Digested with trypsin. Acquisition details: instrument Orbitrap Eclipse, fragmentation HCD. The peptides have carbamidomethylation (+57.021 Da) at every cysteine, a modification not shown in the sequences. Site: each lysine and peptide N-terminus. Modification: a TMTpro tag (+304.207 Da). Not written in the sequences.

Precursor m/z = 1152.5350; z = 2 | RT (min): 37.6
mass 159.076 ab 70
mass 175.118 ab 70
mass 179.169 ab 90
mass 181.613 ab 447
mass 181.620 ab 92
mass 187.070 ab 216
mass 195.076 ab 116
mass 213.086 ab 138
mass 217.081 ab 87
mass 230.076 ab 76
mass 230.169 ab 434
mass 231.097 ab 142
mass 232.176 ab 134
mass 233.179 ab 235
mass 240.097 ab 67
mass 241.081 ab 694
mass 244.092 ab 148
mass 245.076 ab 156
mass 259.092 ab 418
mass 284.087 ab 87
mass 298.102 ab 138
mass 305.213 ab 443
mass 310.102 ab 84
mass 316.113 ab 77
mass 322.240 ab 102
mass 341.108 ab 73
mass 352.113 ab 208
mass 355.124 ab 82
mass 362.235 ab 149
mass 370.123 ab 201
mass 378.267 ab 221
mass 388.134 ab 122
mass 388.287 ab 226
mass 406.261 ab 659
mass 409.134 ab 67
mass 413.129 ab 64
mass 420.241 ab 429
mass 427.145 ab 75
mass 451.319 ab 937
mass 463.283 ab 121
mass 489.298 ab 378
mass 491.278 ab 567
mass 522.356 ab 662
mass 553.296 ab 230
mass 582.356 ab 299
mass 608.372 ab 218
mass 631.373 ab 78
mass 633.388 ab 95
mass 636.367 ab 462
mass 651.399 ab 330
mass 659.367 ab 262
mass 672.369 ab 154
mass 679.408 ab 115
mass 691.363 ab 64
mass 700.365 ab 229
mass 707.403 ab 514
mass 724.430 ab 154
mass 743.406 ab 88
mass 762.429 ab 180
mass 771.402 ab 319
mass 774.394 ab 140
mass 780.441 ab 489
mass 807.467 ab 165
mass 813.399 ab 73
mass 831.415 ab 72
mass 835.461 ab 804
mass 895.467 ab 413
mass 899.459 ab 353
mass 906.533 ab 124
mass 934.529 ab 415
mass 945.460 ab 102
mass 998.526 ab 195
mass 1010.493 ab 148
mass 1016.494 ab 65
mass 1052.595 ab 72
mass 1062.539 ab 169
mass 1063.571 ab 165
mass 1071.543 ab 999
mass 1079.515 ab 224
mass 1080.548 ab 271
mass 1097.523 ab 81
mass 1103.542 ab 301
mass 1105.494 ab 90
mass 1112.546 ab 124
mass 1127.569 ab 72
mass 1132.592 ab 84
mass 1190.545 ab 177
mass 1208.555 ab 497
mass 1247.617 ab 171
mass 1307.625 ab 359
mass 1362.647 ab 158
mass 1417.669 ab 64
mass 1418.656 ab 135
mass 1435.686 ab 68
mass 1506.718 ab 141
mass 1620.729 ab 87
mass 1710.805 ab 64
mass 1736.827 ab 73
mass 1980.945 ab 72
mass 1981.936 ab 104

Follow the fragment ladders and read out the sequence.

At charge 2+, a precursor m/z of 1152.5350 gives a neutral mass of 2303.055 Da.

y ions: C-terminus first, starting mass water plus a proton (19.018):
y1 451.319: +432.301 = K(+304.21)
y2 522.356: +71.037 = A
y3 651.399: +129.043 = E
y4 780.441: +129.042 = E
y5 895.467: +115.026 = D
y6 1010.493: +115.026 = D
Beyond the last y ion, up to the whole peptide (MH+): 1293.57 = an open gap

Here is the b series, read from the N-terminus and starting from a proton (1.007):
b1 406.261: +405.254 = T with the terminal +304.21
b2 553.296: +147.035 = M(+15.99)
b3 700.365: +147.069 = F
b4 771.402: +71.037 = A
b5 899.459: +128.057 = Q
b6 998.526: +99.067 = V
b7 1127.569: +129.043 = E

Joining the ladders at b 1127.569 and y 1010.493: 167.01 = S(+79.97)

The sequence assigned to this spectrum is TM(ox)FAQVES(ph)DDEEAK, and its computed mass is 2303.053 Da.

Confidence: near certain
Matched peaks: 305.213 -> cleaved tag, 378.267 -> a1, 406.261 -> b1, 451.319 -> y1, 489.298 -> b2-64, 522.356 -> y2, 553.296 -> b2, 633.388 -> y3-18, 636.367 -> b3-64, 651.399 -> y3, 672.369 -> a3, 700.365 -> b3, 707.403 -> b4-64, 743.406 -> a4, 762.429 -> y4-18, 771.402 -> b4, 780.441 -> y4, 835.461 -> b5-64, 895.467 -> y5, 899.459 -> b5, 934.529 -> b6-64, 998.526 -> b6, 1010.493 -> y6, 1063.571 -> b7-64, 1079.515 -> y7-98, 1103.542 -> precursor-98^2+, 1127.569 -> b7, 1208.555 -> y8-98, 1307.625 -> y9-98, 1435.686 -> y10-98, 1506.718 -> y11-98